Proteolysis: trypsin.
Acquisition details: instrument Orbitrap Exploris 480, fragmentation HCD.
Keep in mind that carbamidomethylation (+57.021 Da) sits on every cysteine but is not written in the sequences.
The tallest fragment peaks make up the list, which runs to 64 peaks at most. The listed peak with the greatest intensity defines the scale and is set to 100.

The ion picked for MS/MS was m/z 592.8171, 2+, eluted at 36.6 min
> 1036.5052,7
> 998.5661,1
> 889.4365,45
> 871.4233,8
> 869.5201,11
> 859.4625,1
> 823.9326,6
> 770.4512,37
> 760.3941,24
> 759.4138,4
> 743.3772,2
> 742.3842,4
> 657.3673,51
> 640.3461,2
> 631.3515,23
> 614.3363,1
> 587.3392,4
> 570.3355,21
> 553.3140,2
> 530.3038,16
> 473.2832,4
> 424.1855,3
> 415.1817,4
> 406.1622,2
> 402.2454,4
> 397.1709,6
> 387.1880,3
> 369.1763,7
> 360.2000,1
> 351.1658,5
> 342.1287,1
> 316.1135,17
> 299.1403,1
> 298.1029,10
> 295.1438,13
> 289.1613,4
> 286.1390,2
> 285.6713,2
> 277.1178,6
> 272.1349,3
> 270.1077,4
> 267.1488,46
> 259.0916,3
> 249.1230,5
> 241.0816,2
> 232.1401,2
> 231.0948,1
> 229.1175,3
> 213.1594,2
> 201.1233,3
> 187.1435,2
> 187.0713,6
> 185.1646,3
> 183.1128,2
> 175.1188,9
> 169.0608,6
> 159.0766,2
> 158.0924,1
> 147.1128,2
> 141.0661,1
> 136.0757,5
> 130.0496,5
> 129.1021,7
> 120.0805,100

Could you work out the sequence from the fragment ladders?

The precursor ion at m/z 592.8171 carries charge 2+, so its neutral mass is 1183.620 Da.

Stepping through the y ions from the C-terminus, beginning from water plus a proton (19.018):
y1 175.1188: +156.1010 = R
y2 232.1401: +57.0213 = G
y3 360.2000: +128.0599 = Q
y4 473.2832: +113.0832 = L/I
y5 570.3355: +97.0523 = P
y6 657.3673: +87.0318 = S
y7 770.4512: +113.0839 = L/I
y8 869.5201: +99.0689 = V
y9 998.5661: +129.0460 = E
Subtract the last y ion from the whole peptide (MH+): 186.06 = a gap, perhaps W, or A + D, or E + G

The b series is read from the N-terminus and starts from a proton (1.007):
b? 187.0713: +186.0640 = a gap, perhaps W, or A + D, or E + G
b? 316.1135: +129.0422 = E
b? 415.1817: +99.0682 = V

These steps get as far as <gap 186.0640>EVLSPLQGR, leaving the gaps open. Leu and Ile weigh the same, so both are written L.

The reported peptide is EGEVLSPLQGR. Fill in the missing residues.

EG weighs 186.064, for the gap of 186.0640.
Calculated mass 1183.620 Da; observed 1183.620 Da.

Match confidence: 0.99
Identified fragments:
y1-NH3	158.0924
a2	159.0766
b2-H2O	169.0608
y1	175.1188
b2	187.0713
y2	232.1401
y5^2+	285.6713
internal GEV	286.1390
b3-H2O	298.1029
b3	316.1135
y3	360.2000
a4	387.1880
b4-H2O	397.1709
b4	415.1817
y4	473.2832
y5-NH3	553.3140
y5	570.3355
y6-NH3	640.3461
y6	657.3673
y7	770.4512
y8	869.5201
y9	998.5661
Apparently also in the isolation window: FFEETGAINR (2+), giving y2 289.1613, b2 295.1438, y3 402.2454, b3 424.1855, y5 530.3038, y6 631.3515, y7 760.3941, y8 889.4365, y9 1036.5052